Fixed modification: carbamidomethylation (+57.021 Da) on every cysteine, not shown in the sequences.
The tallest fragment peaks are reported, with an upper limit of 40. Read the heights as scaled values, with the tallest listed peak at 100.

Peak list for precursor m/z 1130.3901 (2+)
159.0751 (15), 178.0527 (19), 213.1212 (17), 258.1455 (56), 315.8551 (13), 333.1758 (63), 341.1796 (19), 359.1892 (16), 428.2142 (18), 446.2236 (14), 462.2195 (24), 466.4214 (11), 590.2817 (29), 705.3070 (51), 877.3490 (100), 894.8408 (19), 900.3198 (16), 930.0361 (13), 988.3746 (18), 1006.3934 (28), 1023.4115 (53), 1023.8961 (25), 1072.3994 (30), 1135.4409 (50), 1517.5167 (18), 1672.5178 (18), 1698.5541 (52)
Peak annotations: [(333.1758, "y3"), (462.2195, "y4"), (590.2817, "y5"), (705.3070, "y6"), (877.3490, "y8"), (1006.3934, "y9"), (1135.4409, "y10"), (159.0751, "b2"), (258.1455, "b3"), (359.1892, "b4"), (446.2236, "b5"), (988.3746, "y9-H2O"), (341.1796, "b4-H2O"), (428.2142, "b5-H2O")]
ID: TGVTSTS[Phospho]DS[Phospho]EEEGDDQEGEK
ID confidence: 45%
Runners-up: TGVTS[Phospho]TS[Phospho]DSEEEGDDQEGEK (confidence 20%); TGVTST[Phospho]S[Phospho]DSEEEGDDQEGEK (confidence 15%); TGVTST[Phospho]SDS[Phospho]EEEGDDQEGEK (confidence 10%)
The doubt is over which residue is modified.
Protein match: PC4 and SFRS1-interacting protein (PSIP1, O75475); Residues: 267-286; Protein's organism: Homo sapiens; Observed mass: 2258.766 Da

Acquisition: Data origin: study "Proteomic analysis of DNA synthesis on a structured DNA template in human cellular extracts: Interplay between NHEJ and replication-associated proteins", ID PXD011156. The sample was taken from Homo sapiens. Instrument: Q Exactive.